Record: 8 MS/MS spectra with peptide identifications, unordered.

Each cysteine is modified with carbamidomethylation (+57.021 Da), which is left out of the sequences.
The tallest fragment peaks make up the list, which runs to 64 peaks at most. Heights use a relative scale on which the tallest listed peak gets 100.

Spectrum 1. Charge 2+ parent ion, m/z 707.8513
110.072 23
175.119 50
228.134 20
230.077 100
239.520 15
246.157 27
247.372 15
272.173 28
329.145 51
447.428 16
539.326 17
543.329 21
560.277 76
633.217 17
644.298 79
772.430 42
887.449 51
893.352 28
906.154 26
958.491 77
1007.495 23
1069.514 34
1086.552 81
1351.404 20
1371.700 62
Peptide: NDVQADSLQATPR
Posterior probability: 0.99
Formula: C57H95N19O23
Precursor neutral mass: 1413.688 Da
Stretches of unproven order: N1-D2, S7-T11
Interpreted peaks: 230.08: b(2); 1086.55: y(10); 958.49: y(9); 329.15: b(3); 887.45: y(8); 175.12: y(1); 772.43: y(7); 272.17: y(2); 228.13: internal VQ

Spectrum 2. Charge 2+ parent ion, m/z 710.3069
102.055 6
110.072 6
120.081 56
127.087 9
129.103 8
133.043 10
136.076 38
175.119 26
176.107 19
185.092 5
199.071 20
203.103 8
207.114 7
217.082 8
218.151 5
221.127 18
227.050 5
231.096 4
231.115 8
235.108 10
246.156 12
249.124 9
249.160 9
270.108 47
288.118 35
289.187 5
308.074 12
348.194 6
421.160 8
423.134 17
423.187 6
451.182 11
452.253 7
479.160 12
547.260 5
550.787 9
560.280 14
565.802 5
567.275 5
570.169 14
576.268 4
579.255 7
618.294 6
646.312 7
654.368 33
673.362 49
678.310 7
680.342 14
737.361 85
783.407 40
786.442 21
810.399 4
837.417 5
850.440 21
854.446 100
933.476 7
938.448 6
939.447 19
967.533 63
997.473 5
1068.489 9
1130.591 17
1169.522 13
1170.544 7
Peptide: FDCM[+15.9949]IGSSALM[+15.9949]R
Posterior probability: 0.99
Formula: C57H94N16O20S3
Precursor neutral mass: 1418.599 Da
Stretches of unproven order: F1-D2, S7-M11
Interpreted peaks: 737.36: y(7); 120.08: F immonium; 673.36: y(7)-64; 175.12: y(1); 850.44: y(8); 786.44: y(8)-64; 423.13: b(3); 570.17: b(4); 680.34: y(6); 235.11: a(2); 133.04: C(cam) immonium; 421.16: internal CM[+15.9949]I; 933.48: y(9)-64; 678.31: p-64^2; 579.26: y(10)^2; 547.26: y(10)-64^2; 997.47: y(9)

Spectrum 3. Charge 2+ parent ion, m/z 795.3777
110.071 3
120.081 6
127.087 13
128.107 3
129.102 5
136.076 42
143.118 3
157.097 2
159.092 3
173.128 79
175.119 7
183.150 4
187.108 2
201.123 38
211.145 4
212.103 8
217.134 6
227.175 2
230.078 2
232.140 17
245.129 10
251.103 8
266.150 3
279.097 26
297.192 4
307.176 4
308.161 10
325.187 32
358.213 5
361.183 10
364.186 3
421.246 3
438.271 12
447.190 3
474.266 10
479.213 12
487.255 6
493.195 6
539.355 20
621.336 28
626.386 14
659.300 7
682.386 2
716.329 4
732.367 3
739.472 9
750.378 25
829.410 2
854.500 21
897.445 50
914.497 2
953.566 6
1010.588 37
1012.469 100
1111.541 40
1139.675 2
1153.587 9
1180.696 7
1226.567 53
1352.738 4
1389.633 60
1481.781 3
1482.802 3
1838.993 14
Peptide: SIYDVDFEFIEGR
Posterior probability: 0.99
Formula: C73H104N16O24
Protein's organism: Pseudomonas aeruginosa
Precursor neutral mass: 1588.741 Da
Stretches of unproven order: S1-I2
Interpreted peaks: 1012.47: y(8); 173.13: a(2); 1389.63: y(11); 1226.57: y(10); 897.45: y(7); 136.08: Y immonium; 1111.54: y(9); 201.12: b(2); 621.34: y(5); 279.10: internal YD; 750.38: y(6); 232.14: y(2); 479.21: b(4); 474.27: y(4); 361.18: y(3); 251.10: internal YD-28; 175.12: y(1); 493.20: internal YDVD; 120.08: F immonium; 364.19: b(3); 732.37: y(6)-18

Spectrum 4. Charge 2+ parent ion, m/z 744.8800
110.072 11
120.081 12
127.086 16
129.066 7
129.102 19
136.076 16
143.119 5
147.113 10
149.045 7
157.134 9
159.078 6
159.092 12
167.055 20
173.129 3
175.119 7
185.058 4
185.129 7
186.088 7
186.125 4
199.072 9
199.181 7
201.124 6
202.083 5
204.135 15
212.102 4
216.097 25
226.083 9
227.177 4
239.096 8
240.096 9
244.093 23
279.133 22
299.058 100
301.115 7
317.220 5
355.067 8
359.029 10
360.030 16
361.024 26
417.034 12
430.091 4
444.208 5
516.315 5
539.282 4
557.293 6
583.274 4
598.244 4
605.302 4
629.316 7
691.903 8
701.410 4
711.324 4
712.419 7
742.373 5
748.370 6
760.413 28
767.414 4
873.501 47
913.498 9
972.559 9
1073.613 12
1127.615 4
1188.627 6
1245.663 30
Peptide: NEGDTVLSNELLGK
Posterior probability: 0.99
Formula: C62H105N17O25
Protein's organism: Pseudomonas aeruginosa
Precursor neutral mass: 1487.745 Da
Stretches of unproven order: N1-E2, S8-L11
Interpreted peaks: 873.50: y(8); 1245.66: y(12); 760.41: y(7); 216.10: a(2); 244.09: b(2); 129.10: y(1)-18; 204.14: y(2); 1073.61: y(10); 147.11: y(1); 226.08: b(2)-18; 972.56: y(9); 301.12: b(3); 1188.63: y(11); 317.22: y(3); 444.21: internal LSNE; 598.24: b(6)-18; 711.32: b(7)-18

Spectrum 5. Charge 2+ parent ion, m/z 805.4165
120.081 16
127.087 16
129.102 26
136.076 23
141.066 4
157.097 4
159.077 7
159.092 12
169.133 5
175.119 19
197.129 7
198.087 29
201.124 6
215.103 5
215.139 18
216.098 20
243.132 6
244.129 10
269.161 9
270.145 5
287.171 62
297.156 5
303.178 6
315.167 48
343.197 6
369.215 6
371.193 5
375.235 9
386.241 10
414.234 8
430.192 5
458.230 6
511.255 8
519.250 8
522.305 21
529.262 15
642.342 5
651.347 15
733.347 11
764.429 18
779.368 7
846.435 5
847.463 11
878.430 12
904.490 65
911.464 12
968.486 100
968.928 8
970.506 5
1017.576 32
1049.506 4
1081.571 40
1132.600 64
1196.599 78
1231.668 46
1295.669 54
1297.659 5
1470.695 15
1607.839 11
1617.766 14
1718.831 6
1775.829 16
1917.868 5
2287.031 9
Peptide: ASGVVDIGM[+15.9949]LEFSIR
Posterior probability: 0.99
Formula: C70H116N18O23S
Protein's organism: Pseudomonas aeruginosa
Precursor neutral mass: 1608.818 Da
Stretches of unproven order: A1-S2, S13-I14
Interpreted peaks: 968.49: y(8); 1196.60: y(10); 904.49: y(8)-64; 1132.60: y(10)-64; 287.17: a(4); 1295.67: y(11); 315.17: b(4); 1231.67: y(11)-64; 1081.57: y(9); 1017.58: y(9)-64; 198.09: b(3)-18; 129.10: internal GV-28; 522.31: y(4); 216.10: b(3); 175.12: y(1); 764.43: y(6); 215.14: internal LE-28; 120.08: F immonium; 651.35: y(5); 529.26: b(6); 911.46: y(7); 847.46: y(7)-64; 386.24: a(5); 244.13: internal SGV; 375.24: y(3); 414.23: b(5); 511.26: b(6)-18; 159.08: b(2); 201.12: internal SI; 343.20: internal SGVV; 243.13: internal LE; 215.10: internal VD; 297.16: b(4)-18; 371.19: internal GVVD; 642.34: b(7); 157.10: internal GV; 141.07: b(2)-18

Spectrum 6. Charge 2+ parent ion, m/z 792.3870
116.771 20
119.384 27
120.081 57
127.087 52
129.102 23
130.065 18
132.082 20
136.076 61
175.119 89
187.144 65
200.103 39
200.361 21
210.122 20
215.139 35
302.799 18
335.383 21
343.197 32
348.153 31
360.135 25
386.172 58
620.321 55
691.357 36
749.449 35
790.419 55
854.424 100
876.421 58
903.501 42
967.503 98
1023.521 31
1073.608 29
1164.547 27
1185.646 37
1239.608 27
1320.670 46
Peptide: AQCSGLLYGLQM[+15.9949]AR
Posterior probability: 0.90
Formula: C66H110N20O21S2
Protein's organism: Pseudomonas aeruginosa
Precursor neutral mass: 1582.759 Da
Stretches of unproven order: A1-Q2, S4-L6, G9-A13
Interpreted peaks: 854.42: y(7); 967.50: y(8); 175.12: y(1); 136.08: Y immonium; 790.42: y(7)-64; 1320.67: y(12)-64; 903.50: y(8)-64; 200.10: b(2); 691.36: y(6); 1073.61: y(10)-64; 360.14: b(3)

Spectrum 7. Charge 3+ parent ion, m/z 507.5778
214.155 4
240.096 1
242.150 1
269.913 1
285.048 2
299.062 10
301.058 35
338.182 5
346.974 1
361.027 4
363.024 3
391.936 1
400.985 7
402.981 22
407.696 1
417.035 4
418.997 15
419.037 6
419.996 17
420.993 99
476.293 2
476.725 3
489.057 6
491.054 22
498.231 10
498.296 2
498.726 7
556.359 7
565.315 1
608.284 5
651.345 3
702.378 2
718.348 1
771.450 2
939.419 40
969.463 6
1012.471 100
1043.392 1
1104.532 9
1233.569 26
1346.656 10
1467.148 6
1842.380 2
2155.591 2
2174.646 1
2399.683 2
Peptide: SSIEADTVEEERR
Posterior probability: 0.90
Formula: C60H101N19O27
Precursor neutral mass: 1519.712 Da
Stretches of unproven order: A5-V8, E9-R13
Interpreted peaks: 1233.57: y(10); 1346.66: y(11); 1104.53: y(9); 608.28: y(10)-18^2; 718.35: y(5)

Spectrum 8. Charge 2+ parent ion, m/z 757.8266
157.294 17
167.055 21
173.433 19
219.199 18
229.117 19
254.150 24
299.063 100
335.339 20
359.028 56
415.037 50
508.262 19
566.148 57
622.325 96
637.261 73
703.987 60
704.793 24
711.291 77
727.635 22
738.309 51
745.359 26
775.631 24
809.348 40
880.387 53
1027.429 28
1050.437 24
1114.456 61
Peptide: ATVESM[+15.9949]AATGEM[+15.9949]ER
Posterior probability: 0.90
Formula: C58H99N17O26S2
Protein's organism: Pseudomonas aeruginosa
Precursor neutral mass: 1513.639 Da
Stretches of unproven order: A1-E4, G10-R14
Interpreted peaks: 637.26: y(5); 1114.46: y(10); 880.39: y(8); 738.31: y(6); 809.35: y(7); 1027.43: y(9); 254.15: b(3)-18

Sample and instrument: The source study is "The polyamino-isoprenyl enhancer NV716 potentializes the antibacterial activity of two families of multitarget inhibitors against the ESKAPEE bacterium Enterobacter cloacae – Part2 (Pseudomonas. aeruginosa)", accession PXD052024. The sample under study is from Pseudomonas aeruginosa BWHPSA046. The proteins underwent trypsin digestion. Run on Q Exactive Plus. Multiply charged fragments may be listed at their singly charged m/z, since the data were charge-deconvoluted.